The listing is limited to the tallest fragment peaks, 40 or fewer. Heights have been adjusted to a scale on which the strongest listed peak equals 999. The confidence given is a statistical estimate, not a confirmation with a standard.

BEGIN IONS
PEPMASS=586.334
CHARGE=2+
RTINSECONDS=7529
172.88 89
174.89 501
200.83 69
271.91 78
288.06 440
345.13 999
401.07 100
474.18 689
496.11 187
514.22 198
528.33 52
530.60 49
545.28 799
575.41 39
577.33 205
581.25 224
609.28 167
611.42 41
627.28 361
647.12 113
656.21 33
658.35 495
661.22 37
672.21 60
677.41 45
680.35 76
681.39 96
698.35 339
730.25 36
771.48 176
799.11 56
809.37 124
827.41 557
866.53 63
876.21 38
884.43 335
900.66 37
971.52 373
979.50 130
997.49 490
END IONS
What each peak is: 174.89: y(1) | 288.06: y(2) | 345.13: y(3) | 474.18: y(4) | 545.28: y(5) | 658.35: y(6) | 771.48: y(7) | 971.52: y(9) | 401.07: b(4) | 514.22: b(5) | 627.28: b(6) | 698.35: b(7) | 827.41: b(8) | 884.43: b(9) | 997.49: b(10) | 528.33: y(5)-NH3 | 496.11: b(5)-H2O | 609.28: b(6)-H2O | 680.35: b(7)-H2O | 809.37: b(8)-H2O | 866.53: b(9)-H2O | 979.50: b(10)-H2O | 577.33: p-H2O 2+
Proposed peptides: {"SIAELIAEGIR": 0.99}
Modifications: none
Chemical formula: C51H90N14O17
Bonds covered: 8 of 10
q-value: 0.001
From protein: Predicted flavodoxin/nitric oxide synthase (TOL2_C17370, K0NJ48)

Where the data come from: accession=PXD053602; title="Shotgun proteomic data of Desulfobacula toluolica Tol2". The sample is from Desulfobacula toluolica Tol2. The study compares proteomes of the sulfate-reducing bacterium Desulfobacula toluolica Tol2 grown on different organic substrates, as part of a comparative proteogenomic analysis of six Desulfobacteraceae members. Soluble proteins were analysed by gel-free shotgun proteomics for each substrate condition. Sample details: strain: Tol2; material: cells. Digestion: trypsin. Instrument of acquisition: Bruker Daltonics amaZon series. Fragment tolerance: 0.5 m/z.